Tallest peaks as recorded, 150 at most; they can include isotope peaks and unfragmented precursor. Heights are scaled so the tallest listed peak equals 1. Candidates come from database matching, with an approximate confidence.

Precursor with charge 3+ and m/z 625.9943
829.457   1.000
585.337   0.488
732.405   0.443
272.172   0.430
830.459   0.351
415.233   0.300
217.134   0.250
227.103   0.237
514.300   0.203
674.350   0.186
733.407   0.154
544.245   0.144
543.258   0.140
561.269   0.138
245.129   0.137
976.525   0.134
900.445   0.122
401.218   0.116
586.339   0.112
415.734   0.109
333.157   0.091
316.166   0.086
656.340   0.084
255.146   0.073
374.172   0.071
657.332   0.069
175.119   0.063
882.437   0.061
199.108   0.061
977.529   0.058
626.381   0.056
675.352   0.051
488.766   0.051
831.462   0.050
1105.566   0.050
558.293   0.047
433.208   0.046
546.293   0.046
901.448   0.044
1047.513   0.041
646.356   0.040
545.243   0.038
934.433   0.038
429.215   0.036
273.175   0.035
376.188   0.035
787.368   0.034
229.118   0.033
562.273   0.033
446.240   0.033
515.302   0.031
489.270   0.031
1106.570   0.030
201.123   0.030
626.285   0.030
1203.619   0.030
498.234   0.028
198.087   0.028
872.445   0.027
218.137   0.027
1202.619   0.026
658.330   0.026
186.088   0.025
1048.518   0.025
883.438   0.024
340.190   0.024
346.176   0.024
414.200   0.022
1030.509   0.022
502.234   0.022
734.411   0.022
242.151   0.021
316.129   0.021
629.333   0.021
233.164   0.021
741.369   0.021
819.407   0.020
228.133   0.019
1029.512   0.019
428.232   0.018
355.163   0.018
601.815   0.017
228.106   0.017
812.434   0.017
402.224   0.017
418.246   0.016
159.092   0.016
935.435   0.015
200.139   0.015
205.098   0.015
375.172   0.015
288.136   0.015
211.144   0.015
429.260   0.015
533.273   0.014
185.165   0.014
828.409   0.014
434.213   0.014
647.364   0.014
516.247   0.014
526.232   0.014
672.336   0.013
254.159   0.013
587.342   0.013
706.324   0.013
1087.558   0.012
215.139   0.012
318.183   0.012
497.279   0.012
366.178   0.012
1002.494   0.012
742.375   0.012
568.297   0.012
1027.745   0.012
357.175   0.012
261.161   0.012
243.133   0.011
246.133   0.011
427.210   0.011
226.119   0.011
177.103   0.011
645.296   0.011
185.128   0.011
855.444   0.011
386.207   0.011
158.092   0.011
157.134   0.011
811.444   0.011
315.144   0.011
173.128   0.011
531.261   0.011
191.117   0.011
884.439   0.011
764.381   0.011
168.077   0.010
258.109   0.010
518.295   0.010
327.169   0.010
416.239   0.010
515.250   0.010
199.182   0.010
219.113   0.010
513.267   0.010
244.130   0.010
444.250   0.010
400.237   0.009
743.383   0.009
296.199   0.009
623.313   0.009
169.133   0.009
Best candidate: QGFIDLPEFPFALEPR
Chance of being right: 0.99
Modified residues: none
Theoretical neutral mass: 1874.9567 Da
Precursor error: +2.3 ppm
Bond coverage: 14 of 15
Precursor neutral mass: 1874.961 Da
Residues the ladder does not order: Q1-G2
Identified fragments: 829.457 = y7 | 585.337 = y5 | 732.405 = y6 | 272.172 = y2 | 830.459 = y7 iso1 | 415.233 = y7^2+ | 217.134 = internal-FP-CO | 227.103 = internal-PE | 514.300 = y4 | 674.350 = b6 | 733.407 = y6 iso1 | 544.245 = b5-NH3 | 543.258 = b5-H2O | 561.269 = b5 | 245.129 = internal-FP | 976.525 = y8 | 900.445 = b8 | 401.218 = y3 | 586.339 = y5 iso1 | 415.734 = y7^2+ iso1 | 333.157 = b3 | 316.166 = internal-PFA | 656.340 = b6-H2O | 255.146 = y2-NH3 | 374.172 = internal-PEF | 657.332 = b6-NH3 | 175.119 = y1 | 882.437 = b8-H2O | 199.108 = internal-PE-CO | 977.529 = y8 iso1 | 675.352 = b6 iso1 | 488.766 = y8^2+ | 831.462 = y7 iso2 | 1105.566 = y9 | 558.293 = internal-PFALE | 433.208 = internal-GFID | 901.448 = b8 iso1 | 1047.513 = b9 | 646.356 = a6 | 545.243 = b5-NH3 iso1 | 429.215 = b4-NH3 | 273.175 = y2 iso1 | 376.188 = internal-FID | 229.118 = internal-ID | 562.273 = b5 iso1 | 446.240 = b4 | 515.302 = y4 iso1 | 489.270 = internal-FIDL | 1106.570 = y9 iso1 | 201.123 = internal-ID-CO | 1203.619 = y10 iso1 | 218.137 = internal-FP-CO iso1 | 1202.619 = y10 | 658.330 = b6-NH3 iso1 | 186.088 = b2 | 1048.518 = b9 iso1 | 883.438 = b8-H2O iso1 | 340.190 = internal-LPE | 1030.509 = b9-H2O iso1 | 734.411 = y6 iso2 | 316.129 = b3-NH3 | 233.164 = internal-FI-CO | 1029.512 = b9-H2O | 428.232 = b4-H2O | 601.815 = y10^2+ | 228.106 = internal-PE iso1 | 812.434 = y7-NH3 | 402.224 = y3 iso1 | 418.246 = a4 | 205.098 = internal-GF | 375.172 = internal-PEF iso1 | 211.144 = internal-LP | 533.273 = a5 | 434.213 = internal-GFID iso1 | 647.364 = a6 iso1 | 587.342 = y5 iso2 | 1087.558 = y9-H2O | 215.139 = internal-LE-CO | 318.183 = internal-GFI | 261.161 = internal-FI | 243.133 = internal-LE | 246.133 = internal-FP iso1 | 177.103 = internal-GF-CO | 185.128 = internal-AL | 158.092 = a2 | 157.134 = internal-AL-CO | 811.444 = y7-H2O | 315.144 = b3-H2O | 191.117 = internal-FA-CO | 884.439 = b8-H2O iso2 | 168.077 = b2-H2O | 416.239 = y7^2+ iso2 | 219.113 = internal-FA

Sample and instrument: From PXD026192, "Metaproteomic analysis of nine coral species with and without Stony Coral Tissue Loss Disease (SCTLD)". Sample conditions: organism: Meandrina meandrites; material: coral nubbin (tissue with skeleton). The protease here was trypsin. Acquisition instrument: Orbitrap Fusion Lumos.